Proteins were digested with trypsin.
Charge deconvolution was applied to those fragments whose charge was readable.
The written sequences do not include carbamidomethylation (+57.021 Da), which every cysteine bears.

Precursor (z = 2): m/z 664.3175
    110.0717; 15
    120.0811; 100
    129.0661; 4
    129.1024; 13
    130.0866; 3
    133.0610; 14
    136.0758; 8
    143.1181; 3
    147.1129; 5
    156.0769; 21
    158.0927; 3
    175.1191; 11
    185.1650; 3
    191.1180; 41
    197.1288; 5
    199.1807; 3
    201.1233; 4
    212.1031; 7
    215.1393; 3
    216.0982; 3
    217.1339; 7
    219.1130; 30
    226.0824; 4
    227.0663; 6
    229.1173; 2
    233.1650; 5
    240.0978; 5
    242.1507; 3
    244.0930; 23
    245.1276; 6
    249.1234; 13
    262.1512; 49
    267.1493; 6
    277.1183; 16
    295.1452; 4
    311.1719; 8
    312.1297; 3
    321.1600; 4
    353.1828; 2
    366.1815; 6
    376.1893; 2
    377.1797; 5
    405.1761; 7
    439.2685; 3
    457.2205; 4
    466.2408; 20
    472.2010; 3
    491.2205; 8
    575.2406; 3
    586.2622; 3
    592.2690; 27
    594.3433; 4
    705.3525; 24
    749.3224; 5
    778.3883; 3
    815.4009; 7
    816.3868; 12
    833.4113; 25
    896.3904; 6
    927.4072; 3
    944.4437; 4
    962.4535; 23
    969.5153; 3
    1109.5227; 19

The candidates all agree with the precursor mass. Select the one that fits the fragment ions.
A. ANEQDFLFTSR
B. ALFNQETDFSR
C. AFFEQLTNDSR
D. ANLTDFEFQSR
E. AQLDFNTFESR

Choice C, AFFEQLTNDSR.

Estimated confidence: 99%
Peak labels: y1 +R 175.1191 | y2 +S 262.1512 | y3 +D 377.1797 | y4 +N 491.2205 | y5 +T 592.2690 | y6 +L 705.3525 | y6²⁺ 353.1828 | y7 +Q 833.4113 | y8 +E 962.4535 | y9 +F 1109.5227 | b2 +AF 219.1130 | b3 +F 366.1815 | y1-NH3 158.0927 | y2-NH3 245.1276 | y5-NH3 575.2406 | y7-H2O 815.4009 | y7-NH3 816.3868 | y8-H2O 944.4437 | a2 191.1180 | LT-H2O internal 197.1288 | LT internal 215.1393 | TN internal 216.0982 | QL internal 242.1507 | FE-CO internal 249.1234 | FF-CO internal 267.1493 | FE internal 277.1183 | FF internal 295.1452 | FEQ internal 405.1761 | imm F 120.0811